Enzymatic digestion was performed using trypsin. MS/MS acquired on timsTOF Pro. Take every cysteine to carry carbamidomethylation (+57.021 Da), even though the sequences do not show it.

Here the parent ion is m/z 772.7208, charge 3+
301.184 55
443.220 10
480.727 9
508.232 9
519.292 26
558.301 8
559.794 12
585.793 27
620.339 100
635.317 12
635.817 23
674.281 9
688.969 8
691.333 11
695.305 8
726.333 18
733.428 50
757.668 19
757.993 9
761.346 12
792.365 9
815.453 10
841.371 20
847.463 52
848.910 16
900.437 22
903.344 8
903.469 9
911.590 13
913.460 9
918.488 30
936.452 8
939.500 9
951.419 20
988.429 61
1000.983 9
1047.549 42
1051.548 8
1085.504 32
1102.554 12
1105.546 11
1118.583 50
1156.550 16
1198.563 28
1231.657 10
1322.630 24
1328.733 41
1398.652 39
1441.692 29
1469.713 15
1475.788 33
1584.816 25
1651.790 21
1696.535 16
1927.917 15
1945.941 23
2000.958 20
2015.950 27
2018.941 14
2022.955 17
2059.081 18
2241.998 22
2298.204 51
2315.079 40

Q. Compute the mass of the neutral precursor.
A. It comes to 2315.141 Da, via (m/z − 1.00728) × 3.

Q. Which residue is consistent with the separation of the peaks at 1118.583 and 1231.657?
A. The distance between the peaks is 113.074, which fits the residue mass of leucine or isoleucine (L/I), 113.084.

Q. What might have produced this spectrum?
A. FKTDAYDFPLAEANITFAPGK
ID confidence: very high, 99%

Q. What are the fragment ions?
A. {"301.184": "y3", "519.292": "y5", "559.794": "y11^2", "620.339": "y6", "635.317": "b11^2", "726.333": "b6", "733.428": "y7", "792.365": "b14^2", "841.371": "b7", "847.463": "y8", "848.910": "b15^2", "918.488": "y9", "988.429": "b8", "1047.549": "y10", "1085.504": "b9", "1118.583": "y11", "1198.563": "b10", "1231.657": "y12", "1328.733": "y13", "1398.652": "b12", "1441.692": "a13", "1469.713": "b13", "1475.788": "y14", "1927.917": "b17-NH3", "2015.950": "b18", "2022.955": "y19-H2O"}

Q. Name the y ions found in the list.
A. y3, y5, y6, y7, y8, y9, y10, y11, y12, y13 and y14.

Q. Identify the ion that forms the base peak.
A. The peak at m/z 620.339 comes from y6, that is, the last 6 residues (TFAPGK), charge 1+.

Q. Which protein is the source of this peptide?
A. Protein involved in gliding motility RemB (SAMN05444388_101257, A0A1M5G520), residues 336 to 356.